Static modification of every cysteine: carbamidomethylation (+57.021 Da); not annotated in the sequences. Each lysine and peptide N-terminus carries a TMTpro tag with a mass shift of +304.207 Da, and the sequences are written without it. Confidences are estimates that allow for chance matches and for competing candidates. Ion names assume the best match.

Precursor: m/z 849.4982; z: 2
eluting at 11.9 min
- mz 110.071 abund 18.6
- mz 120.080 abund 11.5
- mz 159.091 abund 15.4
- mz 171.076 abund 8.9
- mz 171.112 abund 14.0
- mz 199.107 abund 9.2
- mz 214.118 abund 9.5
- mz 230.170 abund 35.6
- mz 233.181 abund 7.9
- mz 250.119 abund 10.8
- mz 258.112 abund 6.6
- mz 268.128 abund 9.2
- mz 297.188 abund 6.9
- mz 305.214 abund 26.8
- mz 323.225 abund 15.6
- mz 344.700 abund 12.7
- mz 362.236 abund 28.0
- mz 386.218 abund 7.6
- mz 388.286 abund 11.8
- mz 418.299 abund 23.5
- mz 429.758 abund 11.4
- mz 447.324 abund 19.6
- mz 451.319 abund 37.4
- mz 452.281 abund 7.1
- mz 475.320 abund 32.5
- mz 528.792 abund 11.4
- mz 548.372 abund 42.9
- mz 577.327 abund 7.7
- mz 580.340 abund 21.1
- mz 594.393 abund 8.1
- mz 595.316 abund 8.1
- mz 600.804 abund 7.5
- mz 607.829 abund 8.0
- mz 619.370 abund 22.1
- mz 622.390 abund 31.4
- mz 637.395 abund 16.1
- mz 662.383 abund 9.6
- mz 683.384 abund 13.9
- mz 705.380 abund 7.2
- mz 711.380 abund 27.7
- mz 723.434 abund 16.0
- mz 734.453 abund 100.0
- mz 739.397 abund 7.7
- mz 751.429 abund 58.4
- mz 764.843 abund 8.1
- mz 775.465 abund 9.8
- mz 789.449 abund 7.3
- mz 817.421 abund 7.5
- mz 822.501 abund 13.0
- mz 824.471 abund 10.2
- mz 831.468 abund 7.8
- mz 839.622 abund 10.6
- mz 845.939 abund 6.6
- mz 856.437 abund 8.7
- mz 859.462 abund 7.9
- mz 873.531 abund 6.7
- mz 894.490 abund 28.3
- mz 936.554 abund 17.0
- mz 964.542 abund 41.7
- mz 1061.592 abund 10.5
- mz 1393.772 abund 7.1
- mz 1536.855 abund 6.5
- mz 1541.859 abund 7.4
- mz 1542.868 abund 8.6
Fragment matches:
451.319,y1
637.395,y2
734.453,y3
362.236,b1
475.320,b2
622.390,b3
751.429,b4
964.542,b6
1061.592,b7
831.468,y4-NH3
447.324,a2
594.393,a3
723.434,a4
120.080,immonium F
159.091,immonium W
305.214,whole tag
Sequence: GLFEVNPWK (prob. 0.99)
Chemical formula: C69[13C]14H126N14[15N]4O19
Calculated monoisotopic mass: 1696.9798 Da
Error: +1.2 ppm
Matched intensity: 44%
Source protein: Adipocyte plasma membrane-associated protein (APMAP, Q9HDC9)
Species: Homo sapiens

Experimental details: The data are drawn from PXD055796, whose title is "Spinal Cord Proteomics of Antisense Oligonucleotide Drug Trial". Sample source (organism): Homo sapiens. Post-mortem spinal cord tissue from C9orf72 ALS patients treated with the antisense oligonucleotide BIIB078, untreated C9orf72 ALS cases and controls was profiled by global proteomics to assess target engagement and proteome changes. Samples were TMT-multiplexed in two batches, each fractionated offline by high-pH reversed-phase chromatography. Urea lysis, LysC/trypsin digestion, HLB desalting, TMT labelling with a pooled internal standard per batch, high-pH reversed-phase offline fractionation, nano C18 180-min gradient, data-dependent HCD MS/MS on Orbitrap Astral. Digestion enzyme: trypsin. Acquired on Orbitrap Astral with HCD.